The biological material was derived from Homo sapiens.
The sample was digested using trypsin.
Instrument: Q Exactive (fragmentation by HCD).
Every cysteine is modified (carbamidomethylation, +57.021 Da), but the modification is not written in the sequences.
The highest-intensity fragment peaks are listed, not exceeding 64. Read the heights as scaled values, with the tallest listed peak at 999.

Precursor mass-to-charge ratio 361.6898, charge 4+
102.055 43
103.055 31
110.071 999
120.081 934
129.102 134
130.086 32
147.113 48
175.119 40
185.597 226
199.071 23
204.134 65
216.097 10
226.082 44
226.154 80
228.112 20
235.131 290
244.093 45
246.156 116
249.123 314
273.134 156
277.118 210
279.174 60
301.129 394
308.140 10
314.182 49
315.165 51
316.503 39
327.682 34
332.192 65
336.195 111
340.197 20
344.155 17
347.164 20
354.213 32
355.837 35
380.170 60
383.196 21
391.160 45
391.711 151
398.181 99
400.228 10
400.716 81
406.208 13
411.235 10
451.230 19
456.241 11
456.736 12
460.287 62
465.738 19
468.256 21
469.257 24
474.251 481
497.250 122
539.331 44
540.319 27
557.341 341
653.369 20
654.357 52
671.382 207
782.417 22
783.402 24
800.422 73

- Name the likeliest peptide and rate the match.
  HYPVFENPKQGK, probability 0.99

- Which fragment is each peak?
    147.11 y1 +K
  204.13 y2 +G
  332.19 y3 +Q
  460.29 y4 +K
  557.34 y5 +P
  279.17 y5(2+)
  671.38 y6 +N
  336.20 y6(2+)
  800.42 y7 +E
  400.72 y7(2+)
  474.25 y8(2+) +F
  316.50 y8(3+)
  301.13 b2 +HY
  398.18 b3 +P
  497.25 b4 +V
  129.10 y1-H2O
  130.09 y1-NH3
  314.18 y3-H2O
  315.17 y3-NH3
  654.36 y6-NH3
  327.68 y6-NH3(2+)
  782.42 y7-H2O
  783.40 y7-NH3
  391.71 y7-H2O(2+)
  465.74 y8-NH3(2+)
  380.17 b3-H2O
  273.13 a2
  469.26 a4
  216.10 int(EN-CO)
  226.08 int(EN-H2O)
  226.15 int(PK)
  244.09 int(EN)
  249.12 int(FE-CO)
  277.12 int(FE)
  340.20 int(NPK)
  354.21 int(PKQ)
  391.16 int(FEN)
  411.24 int(PKQG)
  468.26 int(NPKQ)
  102.06 immonium E
  110.07 immonium H
  120.08 immonium F

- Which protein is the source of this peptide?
  Double-stranded RNA-specific adenosine deaminase (ADAR, P55265), residues 988 to 999.

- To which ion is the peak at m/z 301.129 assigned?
  The peak at m/z 301.129 is assigned to b2, which represents the first 2 residues (HY), charge 1+.